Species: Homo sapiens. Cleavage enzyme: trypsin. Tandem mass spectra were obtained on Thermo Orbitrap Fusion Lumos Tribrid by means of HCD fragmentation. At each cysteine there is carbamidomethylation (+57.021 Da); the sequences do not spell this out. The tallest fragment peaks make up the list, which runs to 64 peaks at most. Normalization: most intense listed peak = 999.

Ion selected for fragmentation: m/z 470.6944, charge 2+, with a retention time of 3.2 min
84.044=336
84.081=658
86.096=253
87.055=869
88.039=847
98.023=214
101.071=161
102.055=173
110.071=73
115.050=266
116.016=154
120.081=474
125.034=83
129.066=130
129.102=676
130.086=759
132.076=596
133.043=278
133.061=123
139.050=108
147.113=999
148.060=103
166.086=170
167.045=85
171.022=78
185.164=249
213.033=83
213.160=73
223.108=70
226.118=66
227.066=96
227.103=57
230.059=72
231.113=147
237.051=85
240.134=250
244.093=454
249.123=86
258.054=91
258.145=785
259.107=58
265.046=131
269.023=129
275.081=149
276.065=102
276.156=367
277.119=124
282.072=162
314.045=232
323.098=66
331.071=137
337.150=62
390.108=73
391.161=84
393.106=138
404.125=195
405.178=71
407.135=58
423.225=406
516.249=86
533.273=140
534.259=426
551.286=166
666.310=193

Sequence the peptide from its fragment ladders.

The precursor has m/z 470.6944 and charge 2+, which gives a neutral mass of 939.374 Da.

The y ladder begins at 19.018 (water plus a proton) and is read from the C-terminus:
y1 147.113: +128.095 = K
y2 276.156: +129.043 = E
y3 423.225: +147.069 = F
y4 551.286: +128.061 = Q
y5 666.310: +115.024 = D
From the end of the y ladder to the whole peptide (MH+): 274.07 = a gap that fits C(+57.02) + N (order open)

b series | from N-terminus | start H+ (1.007):
b2 275.081: +274.074 = a gap that fits C(+57.02) + N (order open)
b3 390.108: +115.027 = D

Combined: {274.074}DQFEK. These steps give only the mass of each gap.

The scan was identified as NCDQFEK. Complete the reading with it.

NC(+57.02) weighs 274.074, for the gap of 274.074.
Peptide mass: 939.376 Da (calculated).

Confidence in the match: 98%
Marked peaks:
m/z 84.04: E-H2O immonium
m/z 84.08: K-NH3 immonium
m/z 87.06: a1
m/z 88.04: D immonium
m/z 101.07: Q immonium
m/z 102.06: E immonium
m/z 120.08: F immonium
m/z 129.10: y1-H2O
m/z 130.09: y1-NH3
m/z 133.04: C(cam) immonium
m/z 147.11: y1
m/z 258.05: b2-NH3
m/z 258.15: y2-H2O
m/z 275.08: b2
m/z 276.16: y2
m/z 390.11: b3
m/z 391.16: int. DQF
m/z 404.13: int. CDQ
m/z 405.18: int. QFE
m/z 423.23: y3
m/z 533.27: y4-H2O
m/z 534.26: y4-NH3
m/z 551.29: y4
m/z 666.31: y5